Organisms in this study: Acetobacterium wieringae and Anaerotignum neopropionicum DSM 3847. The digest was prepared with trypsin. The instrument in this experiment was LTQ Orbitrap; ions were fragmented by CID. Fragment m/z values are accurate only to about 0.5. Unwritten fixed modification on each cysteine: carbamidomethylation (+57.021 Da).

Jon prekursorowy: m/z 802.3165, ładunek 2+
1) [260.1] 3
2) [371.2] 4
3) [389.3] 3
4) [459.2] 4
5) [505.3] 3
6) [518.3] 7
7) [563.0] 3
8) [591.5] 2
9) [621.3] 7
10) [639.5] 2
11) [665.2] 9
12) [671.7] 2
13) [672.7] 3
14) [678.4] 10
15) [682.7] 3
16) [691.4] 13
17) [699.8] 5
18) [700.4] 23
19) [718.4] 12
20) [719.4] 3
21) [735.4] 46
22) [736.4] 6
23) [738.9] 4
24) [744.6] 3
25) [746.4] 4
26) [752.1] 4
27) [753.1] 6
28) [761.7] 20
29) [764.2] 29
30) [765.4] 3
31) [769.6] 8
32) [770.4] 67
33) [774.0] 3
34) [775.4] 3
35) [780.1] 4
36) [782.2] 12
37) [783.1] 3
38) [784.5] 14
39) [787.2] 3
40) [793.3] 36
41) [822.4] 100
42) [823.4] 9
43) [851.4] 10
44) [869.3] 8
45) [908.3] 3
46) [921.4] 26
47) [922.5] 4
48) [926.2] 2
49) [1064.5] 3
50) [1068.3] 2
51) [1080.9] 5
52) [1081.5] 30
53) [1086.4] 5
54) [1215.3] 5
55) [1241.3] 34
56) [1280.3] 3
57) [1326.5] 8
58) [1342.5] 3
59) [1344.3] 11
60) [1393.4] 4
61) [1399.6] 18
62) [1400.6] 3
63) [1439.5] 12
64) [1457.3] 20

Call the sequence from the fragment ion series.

The neutral mass is 1602.618 Da for the 2+ precursor at m/z 802.3165.

y series (read from the C-terminus; start 19.018, water plus a proton):
y2 260.1: +241.1 = possibly K/Q + L/I (order not shown)
y3 389.3: +129.2 = E
y4 518.3: +129.0 = E
y5 678.4: +160.1 = C(+57.02)
y6 735.4: +57.0 = G
y7 822.4: +87.0 = S
y8 921.4: +99.0 = V
y9 1081.5: +160.1 = C(+57.02)
y10 1241.3: +159.8 = C(+57.02)
y11 1342.5: +101.2 = T
y12 1399.6: +57.1 = G
MH+ minus the last y ion: 204.0 = possibly F + G, or G + M(+15.99) (order not shown)

b series (read from the N-terminus; start 1.007, a proton):
b? 782.2: +781.2 = an unassigned stretch
b? 869.3: +87.1 = S
b? 926.2: +56.9 = G
b? 1086.4: +160.2 = C(+57.02)
b? 1215.3: +128.9 = E
b? 1344.3: +129.0 = E
b? 1457.3: +113.0 = L/I
Whole peptide (MH+, less water) minus the last b ion: 128.3 = K/Q

The steps fix <gap 204.0>GTCCVSGCEEL(K/Q), where a mass stands for residues that they leave open. Read L as L or I.

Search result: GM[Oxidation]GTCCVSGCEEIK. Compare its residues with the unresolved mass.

Gap 204.0 -> GM[Oxidation] (204.057)
Peptide mass: 1602.615 Da (calculated).

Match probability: 0.99
Fragment assignments: 822.4 (y7), 735.4 (y6), 793.3 (precursor-H2O++), 1241.3 (y10), 1081.5 (y9), 764.2 (b7-H2O), 921.4 (y8), 700.4 (y12++), 1457.3 (b13), 1399.6 (y12), 691.4 (y12-H2O++), 1439.5 (b13-H2O), 782.2 (b7), 718.4 (y6-NH3), 1344.3 (b12), 851.4 (b8-H2O), 678.4 (y5), 665.2 (b6-H2O), 823.4 (y7 isotope), 869.3 (b8), 1326.5 (b12-H2O), 518.3 (y4), 621.3 (y10++), 736.4 (y6 isotope), 1086.4 (b10), 1215.3 (b11), 922.5 (y8 isotope), 371.2 (y3-H2O), 1064.5 (y9-NH3), 783.1 (b7 isotope), 389.3 (y3), 765.4 (b7-H2O isotope), 260.1 (y2), 505.3 (b5-H2O), 774.0 (y13++), 719.4 (y6-NH3 isotope), 1342.5 (y11), 908.3 (b9-H2O), 1400.6 (y12 isotope), 1068.3 (b10-H2O), 926.2 (b9)